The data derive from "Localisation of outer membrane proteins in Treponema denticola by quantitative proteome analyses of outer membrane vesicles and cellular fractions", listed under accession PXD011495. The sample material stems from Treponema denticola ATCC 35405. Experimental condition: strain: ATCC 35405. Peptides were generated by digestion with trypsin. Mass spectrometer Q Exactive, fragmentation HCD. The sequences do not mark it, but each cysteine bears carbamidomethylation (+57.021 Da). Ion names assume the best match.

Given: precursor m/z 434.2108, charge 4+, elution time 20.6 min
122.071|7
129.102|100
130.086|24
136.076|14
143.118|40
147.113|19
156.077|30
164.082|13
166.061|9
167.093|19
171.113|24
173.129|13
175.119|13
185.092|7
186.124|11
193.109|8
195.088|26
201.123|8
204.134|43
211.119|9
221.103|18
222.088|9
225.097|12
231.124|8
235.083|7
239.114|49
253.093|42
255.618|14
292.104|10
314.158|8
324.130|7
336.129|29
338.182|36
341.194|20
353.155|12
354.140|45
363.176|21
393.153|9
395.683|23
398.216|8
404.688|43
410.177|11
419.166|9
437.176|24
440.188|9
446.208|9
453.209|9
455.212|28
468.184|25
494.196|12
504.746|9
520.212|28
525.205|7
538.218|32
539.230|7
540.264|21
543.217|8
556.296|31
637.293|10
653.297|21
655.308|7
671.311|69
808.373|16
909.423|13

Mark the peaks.
y(1) +K (147.113), y(2) +G (204.134), y(3) +H (341.194), y(4) +G (398.216), y(5)^3 +T (167.093), y(7) +DG (671.311), y(8) +H (808.373), y(8)^2 (404.688), y(9) +T (909.423), y(9)^2 (455.212), y(10)^2 +V (504.746), y(11)^2 +A (540.264), b(3) +TDH (354.140), b(6) +TTV (655.308), b(13)^3 (446.208), y(1)-H2O (129.102), y(1)-NH3 (130.086), y(2)-H2O (186.124), y(7)-H2O (653.297), y(8)-H2O^2 (395.683), b(3)-H2O (336.129), b(4)-H2O (437.176), b(6)-H2O (637.293), internal VA-CO (143.118), internal VA (171.113), internal TV-CO (173.129), internal GH (195.088), internal TV (201.123), internal HT-CO (211.119), internal HT-H2O (221.103), internal DH-CO (225.097), internal HT (239.114), internal DH (253.093), internal VTH (338.182), internal GTGH (353.155), internal VTHD (453.209)

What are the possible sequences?
TDHTTVAVTHDGTGHGK [fairly confident]

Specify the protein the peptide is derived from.
Inosine-5'-monophosphate dehydrogenase (guaB, Q73JB0), residues 126 to 142.

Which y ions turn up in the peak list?
y1, y2, y3, y4, y5, y7, y8, y9, y10 and y11.

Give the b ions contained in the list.
b3, b6 and b13.